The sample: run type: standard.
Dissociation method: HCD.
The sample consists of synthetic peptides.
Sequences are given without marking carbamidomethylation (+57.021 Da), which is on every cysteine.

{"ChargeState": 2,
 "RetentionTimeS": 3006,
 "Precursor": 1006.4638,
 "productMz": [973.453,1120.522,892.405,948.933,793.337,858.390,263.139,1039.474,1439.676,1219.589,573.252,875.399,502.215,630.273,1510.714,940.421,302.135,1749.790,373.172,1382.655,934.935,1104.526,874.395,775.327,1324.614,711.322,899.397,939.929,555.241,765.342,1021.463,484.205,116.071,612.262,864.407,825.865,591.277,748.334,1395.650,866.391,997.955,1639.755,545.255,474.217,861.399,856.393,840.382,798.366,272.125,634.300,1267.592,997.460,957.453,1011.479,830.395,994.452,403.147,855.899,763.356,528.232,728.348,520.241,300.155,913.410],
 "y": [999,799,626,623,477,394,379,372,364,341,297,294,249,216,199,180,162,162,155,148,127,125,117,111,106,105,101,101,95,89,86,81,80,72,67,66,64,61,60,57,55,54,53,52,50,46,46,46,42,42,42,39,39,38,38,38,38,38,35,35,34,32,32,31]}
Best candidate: SDVAEAGYVFPQNHSFFP, high
PTMs: none
Chemical formula: C94H126N22O28
Precursor mass error: +0.9 ppm
Explained intensity: 88%
Backbone bonds with an ion: 11 of 17
Neutral mass: 2010.913 Da
Matched peaks: 973.453 y(8), 1120.522 y(9), 892.405 b(9), 948.933 b(17)(2+), 793.337 b(8), 858.390 y(7)-18, 263.139 y(2), 1039.474 b(10), 1439.676 y(12), 1219.589 y(10), 573.252 b(6), 875.399 b(16)(2+), 502.215 b(5), 630.273 b(7), 1510.714 y(13), 940.421 b(17)-17(2+), 302.135 b(3), 1749.790 b(16), 373.172 b(4), 1382.655 y(11), 874.395 b(9)-18, 775.327 b(8)-18, 711.322 internal-PQNHSF, 939.929 b(17)-18(2+), 555.241 b(6)-18, 765.342 a(8), 1021.463 b(10)-18, 484.205 b(5)-18, 116.071 y(1), 612.262 b(7)-18, 864.407 a(9), 866.391 b(16)-18(2+), 997.955 parent-17(2+), 1639.755 y(14), 545.255 a(6), 474.217 a(5), 856.393 y(15)(2+) iso1, 272.125 internal-AEA, 634.300 y(5), 997.460 parent-18(2+), 1011.479 a(10), 855.899 y(15)(2+), 300.155 internal-VAE